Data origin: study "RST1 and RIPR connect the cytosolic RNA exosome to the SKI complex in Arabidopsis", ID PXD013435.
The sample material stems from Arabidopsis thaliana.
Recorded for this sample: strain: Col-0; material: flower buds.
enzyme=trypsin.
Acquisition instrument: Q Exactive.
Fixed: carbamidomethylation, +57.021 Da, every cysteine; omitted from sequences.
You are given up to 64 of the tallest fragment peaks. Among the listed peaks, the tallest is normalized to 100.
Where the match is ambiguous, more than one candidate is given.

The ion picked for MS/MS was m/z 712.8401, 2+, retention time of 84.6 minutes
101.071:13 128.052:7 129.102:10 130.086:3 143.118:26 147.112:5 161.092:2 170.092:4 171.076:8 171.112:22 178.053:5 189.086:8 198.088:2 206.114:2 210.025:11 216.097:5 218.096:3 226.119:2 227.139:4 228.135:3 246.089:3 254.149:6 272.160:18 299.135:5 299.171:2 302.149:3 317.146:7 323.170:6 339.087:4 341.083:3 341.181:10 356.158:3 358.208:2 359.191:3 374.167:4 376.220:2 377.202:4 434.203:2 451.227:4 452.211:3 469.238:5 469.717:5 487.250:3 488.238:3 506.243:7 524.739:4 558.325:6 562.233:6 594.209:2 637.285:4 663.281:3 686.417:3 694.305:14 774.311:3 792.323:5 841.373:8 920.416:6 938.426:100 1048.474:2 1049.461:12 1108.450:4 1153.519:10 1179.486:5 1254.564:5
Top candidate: GITSQPFGMETEK
Chance of being right: 0.99
Alternatives: none
Mods: none
Chemical formula: C61H97N15O22S
Precursor error: +0.2 ppm
Bond coverage: 10 of 12
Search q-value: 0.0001
Neutral mass: 1423.666 Da
Residues the ladder does not order: G1-I2, T11-E12
Peaks accounted for: imm. Q (101.071); y_1-H2O (129.102); y_1-NH3 (130.086); a_2 (143.118); y_1 (147.112); internal TS-CO (161.092); internal TS-H2O (171.076); b_2 (171.112); internal TS (189.086); internal SQ-H2O (198.088); internal SQ (216.097); internal QP (226.119); b_3-H2O (254.149); b_3 (272.160); internal TSQ-H2O (299.135); internal PFG (302.149); internal TSQ (317.146); b_4-H2O (341.181); b_4 (359.191); y_3 (377.202); b_5-H2O (469.238); y_8++ (469.717); b_5 (487.250); y_4-H2O (488.238); y_4 (506.243); y_9-H2O++ (524.739); internal PFGME (562.233); y_5 (637.285); internal PFGMET (663.281); y_6 (694.305); y_7 (841.373); y_8-H2O (920.416); y_8 (938.426); b_10 (1048.474); y_9-NH3 (1049.461); y_10 (1153.519); y_11 (1254.564)